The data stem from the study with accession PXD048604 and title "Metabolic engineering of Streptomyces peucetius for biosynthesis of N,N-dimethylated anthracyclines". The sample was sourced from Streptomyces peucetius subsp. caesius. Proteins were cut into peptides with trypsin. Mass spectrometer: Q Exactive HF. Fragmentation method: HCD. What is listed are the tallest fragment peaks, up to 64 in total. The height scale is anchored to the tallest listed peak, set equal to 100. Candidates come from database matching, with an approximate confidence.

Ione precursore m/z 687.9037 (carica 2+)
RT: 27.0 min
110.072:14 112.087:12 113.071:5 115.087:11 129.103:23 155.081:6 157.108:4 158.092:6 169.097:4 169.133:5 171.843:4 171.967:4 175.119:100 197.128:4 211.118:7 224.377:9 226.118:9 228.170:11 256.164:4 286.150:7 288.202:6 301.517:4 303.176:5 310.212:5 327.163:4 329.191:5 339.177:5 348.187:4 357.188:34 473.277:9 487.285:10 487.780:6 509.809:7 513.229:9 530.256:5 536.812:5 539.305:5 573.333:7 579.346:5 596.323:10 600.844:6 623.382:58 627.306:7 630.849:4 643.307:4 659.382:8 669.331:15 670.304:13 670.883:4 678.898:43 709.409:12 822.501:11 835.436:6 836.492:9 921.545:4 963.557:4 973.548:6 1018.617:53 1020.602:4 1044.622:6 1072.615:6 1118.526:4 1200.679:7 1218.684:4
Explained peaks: [(175.119, "y1"), (303.176, "y2"), (539.305, "y4"), (596.323, "y5"), (709.409, "y6"), (822.501, "y7"), (921.545, "y8"), (1018.617, "y9"), (509.809, "y9^2"), (623.382, "y11^2"), (357.188, "b3"), (836.492, "b8"), (973.548, "b9"), (487.285, "b9^2"), (1072.615, "b10"), (536.812, "b10^2"), (1200.679, "b11"), (600.844, "b11^2"), (157.108, "y1-H2O"), (158.092, "y1-NH3"), (286.150, "y2-NH3"), (579.346, "y10-NH3^2"), (339.177, "b3-H2O"), (329.191, "a3"), (1044.622, "a10"), (678.898, "p-H2O^2"), (169.133, "internal-PV-CO"), (197.128, "internal-PV"), (310.212, "internal-PVI"), (110.072, "Imm-H"), (112.087, "Imm-R-NH3")]
Proposed peptides:
- EARPVILGHVQR [0.99]
Modifications: none | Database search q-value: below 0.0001 | Observed mass: 1373.793 Da | Stretches of unproven order: A2-R3